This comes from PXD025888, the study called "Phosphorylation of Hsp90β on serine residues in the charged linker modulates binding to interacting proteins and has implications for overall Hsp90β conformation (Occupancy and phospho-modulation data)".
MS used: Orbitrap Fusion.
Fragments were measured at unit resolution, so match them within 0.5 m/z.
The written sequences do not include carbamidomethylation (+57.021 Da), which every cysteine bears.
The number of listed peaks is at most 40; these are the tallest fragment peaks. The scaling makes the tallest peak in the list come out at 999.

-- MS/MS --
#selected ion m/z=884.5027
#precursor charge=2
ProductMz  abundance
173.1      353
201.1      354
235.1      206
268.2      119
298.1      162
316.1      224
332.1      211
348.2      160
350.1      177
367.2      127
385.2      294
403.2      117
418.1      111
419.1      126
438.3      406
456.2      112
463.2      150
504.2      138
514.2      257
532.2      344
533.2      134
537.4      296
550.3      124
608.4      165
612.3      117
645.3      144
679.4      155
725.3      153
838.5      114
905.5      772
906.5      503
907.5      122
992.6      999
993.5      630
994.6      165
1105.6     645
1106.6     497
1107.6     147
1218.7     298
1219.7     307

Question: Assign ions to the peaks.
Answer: 268.2: y_2 | 438.3: y_4 | 537.4: y_5 | 608.4: y_6 | 679.4: y_7 | 905.5: y_9 | 992.6: y_10 | 1105.6: y_11 | 1218.7: y_12 | 201.1: b_2 | 316.1: b_3 | 403.2: b_4 | 550.3: b_5 | 298.1: b_3-H2O | 385.2: b_4-H2O | 532.2: b_5-H2O | 645.3: b_6-H2O | 173.1: a_2 | 533.2: b_5-H2O isotope | 906.5: y_9 isotope | 993.5: y_10 isotope | 1106.6: y_11 isotope

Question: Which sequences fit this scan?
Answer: {"SLDSFLLSPEAAVGLLK(+8)": "99%"}